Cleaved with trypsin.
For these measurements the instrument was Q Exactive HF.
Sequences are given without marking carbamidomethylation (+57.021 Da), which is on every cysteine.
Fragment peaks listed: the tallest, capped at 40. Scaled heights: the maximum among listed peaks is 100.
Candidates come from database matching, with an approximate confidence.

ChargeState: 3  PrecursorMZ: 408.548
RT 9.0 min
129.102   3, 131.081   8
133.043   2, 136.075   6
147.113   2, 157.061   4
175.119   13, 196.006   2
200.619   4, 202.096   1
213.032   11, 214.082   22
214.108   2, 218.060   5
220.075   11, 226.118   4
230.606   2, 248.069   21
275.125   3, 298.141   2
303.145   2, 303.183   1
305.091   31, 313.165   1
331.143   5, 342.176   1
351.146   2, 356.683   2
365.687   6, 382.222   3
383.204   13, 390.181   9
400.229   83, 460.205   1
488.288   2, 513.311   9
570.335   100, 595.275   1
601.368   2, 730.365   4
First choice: HHQGYINNLK
Posterior probability: 0.90
Formula: C54H82N18O15
Theoretical neutral mass: 1222.6207 Da
Intensity explained: 5%
Peaks accounted for: 147.113 (y1 +K) | 488.288 (y4 +NNL) | 601.368 (y5 +I) | 275.125 (b2 +HH) | 202.096 (b3^2+ +Q) | 460.205 (b4 +G) | 230.606 (b4^2+) | 129.102 (y1-H2O) | 136.075 (imm(Y))